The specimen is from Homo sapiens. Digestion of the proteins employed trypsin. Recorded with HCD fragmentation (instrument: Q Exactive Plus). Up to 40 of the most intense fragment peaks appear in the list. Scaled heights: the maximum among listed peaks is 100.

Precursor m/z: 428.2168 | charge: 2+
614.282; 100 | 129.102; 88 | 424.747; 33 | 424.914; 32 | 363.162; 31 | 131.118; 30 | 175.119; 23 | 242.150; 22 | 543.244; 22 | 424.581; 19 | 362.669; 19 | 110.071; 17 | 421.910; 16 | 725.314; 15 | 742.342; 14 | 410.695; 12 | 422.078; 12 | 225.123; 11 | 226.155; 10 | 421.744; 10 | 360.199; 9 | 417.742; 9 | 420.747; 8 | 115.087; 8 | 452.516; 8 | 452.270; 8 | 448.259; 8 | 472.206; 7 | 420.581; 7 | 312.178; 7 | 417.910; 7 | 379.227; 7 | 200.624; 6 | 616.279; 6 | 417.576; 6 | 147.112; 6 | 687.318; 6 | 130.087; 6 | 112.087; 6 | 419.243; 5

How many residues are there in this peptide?
Length: 7 residues.

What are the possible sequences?
LQAAC[+57.0215]HR (confidence 99%)

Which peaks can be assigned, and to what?
175.119	y1
312.178	y2
472.206	y3
543.244	y4
614.282	y5
742.342	y6
242.150	b2
725.314	y6-17
363.162	y6-17^2+
225.123	b2-17
110.071	Imm-H
112.087	Imm-R-17

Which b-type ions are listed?
b2.

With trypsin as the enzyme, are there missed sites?
The peptide contains none.